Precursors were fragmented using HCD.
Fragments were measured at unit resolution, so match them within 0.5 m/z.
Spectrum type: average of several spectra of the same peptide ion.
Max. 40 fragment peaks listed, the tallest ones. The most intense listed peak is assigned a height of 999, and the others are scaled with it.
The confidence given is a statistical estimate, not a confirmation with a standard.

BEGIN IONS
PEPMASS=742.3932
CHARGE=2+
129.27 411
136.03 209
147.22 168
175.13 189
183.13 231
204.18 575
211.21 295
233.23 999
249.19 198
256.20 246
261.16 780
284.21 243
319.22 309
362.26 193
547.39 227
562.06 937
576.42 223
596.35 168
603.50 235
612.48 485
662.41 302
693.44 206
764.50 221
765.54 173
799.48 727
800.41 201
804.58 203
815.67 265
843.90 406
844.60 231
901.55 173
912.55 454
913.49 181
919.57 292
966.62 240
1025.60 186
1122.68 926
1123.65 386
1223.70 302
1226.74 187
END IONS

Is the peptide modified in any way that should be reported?
Negative.

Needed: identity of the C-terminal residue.
Lysine [K].

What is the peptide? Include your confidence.
1) IFTPLLHDIDDGK [near certain]

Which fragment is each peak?
147.22,y(1)
204.18,y(2)
319.22,y(3)
547.39,y(5)
662.41,y(6)
799.48,y(7)
912.55,y(8)
1025.60,y(9)
1122.68,y(10)
562.06,y(10)++
1223.70,y(11)
612.48,y(11)++
261.16,b(2)
362.26,b(3)
129.27,y(1)-H2O
603.50,y(11)-H2O++
804.58,b(7)-H2O
919.57,b(8)-H2O
233.23,a(2)
800.41,y(7) M+1
913.49,y(8) M+1
1123.65,y(10) M+1

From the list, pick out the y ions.
y1, y2, y3, y5, y6, y7, y8, y9, y10 and y11.

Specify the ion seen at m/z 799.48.
Assignment for m/z 799.48: y(7), i.e. the last 7 residues (HDIDDGK), charge 1+.

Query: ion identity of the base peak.
m/z 233.23 is labelled a(2), which refers to the first 2 residues (IF), charge 1+, minus CO.